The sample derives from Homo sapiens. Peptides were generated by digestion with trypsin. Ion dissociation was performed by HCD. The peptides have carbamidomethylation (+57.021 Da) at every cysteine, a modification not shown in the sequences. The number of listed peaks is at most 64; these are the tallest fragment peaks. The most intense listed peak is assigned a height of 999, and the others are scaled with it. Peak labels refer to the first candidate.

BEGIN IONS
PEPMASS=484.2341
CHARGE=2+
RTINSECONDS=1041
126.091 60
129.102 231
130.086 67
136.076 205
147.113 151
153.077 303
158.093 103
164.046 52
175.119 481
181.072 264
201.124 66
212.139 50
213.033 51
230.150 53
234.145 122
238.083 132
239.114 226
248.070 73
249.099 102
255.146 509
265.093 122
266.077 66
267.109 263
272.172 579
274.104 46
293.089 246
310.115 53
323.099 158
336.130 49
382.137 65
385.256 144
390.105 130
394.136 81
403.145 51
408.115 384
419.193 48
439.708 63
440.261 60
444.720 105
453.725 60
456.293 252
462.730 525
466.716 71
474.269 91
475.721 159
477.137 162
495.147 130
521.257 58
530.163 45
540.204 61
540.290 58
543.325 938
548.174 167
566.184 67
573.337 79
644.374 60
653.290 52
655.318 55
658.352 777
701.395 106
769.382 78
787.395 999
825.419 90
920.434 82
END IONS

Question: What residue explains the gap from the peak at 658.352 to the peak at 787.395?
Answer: Peak-to-peak difference 129.043; matches glutamate (E), residue mass 129.043.

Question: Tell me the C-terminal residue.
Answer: R, that is, arginine.

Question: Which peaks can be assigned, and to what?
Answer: 175.119 y1 | 272.172 y2 | 385.256 y3 | 456.293 y4 | 543.325 y5 | 658.352 y6 | 787.395 y7 | 181.072 b1 | 310.115 b2 | 158.093 y1-NH3 | 255.146 y2-NH3 | 769.382 y7-H2O | 153.077 a1 | 475.721 precursor-NH3^2+ | 274.104 int. DSA | 403.145 int. EDSA

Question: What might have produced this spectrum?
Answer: [+43.0058]-HEDSAIPR, probability 0.99

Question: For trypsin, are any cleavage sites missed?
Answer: The peptide contains none.

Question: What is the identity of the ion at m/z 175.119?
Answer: m/z 175.119 is assigned as y1, that is, the last residue (R), charge 1+.

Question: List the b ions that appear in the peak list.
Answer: b1 and b2.

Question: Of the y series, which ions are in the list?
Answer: y1, y2, y3, y4, y5, y6 and y7.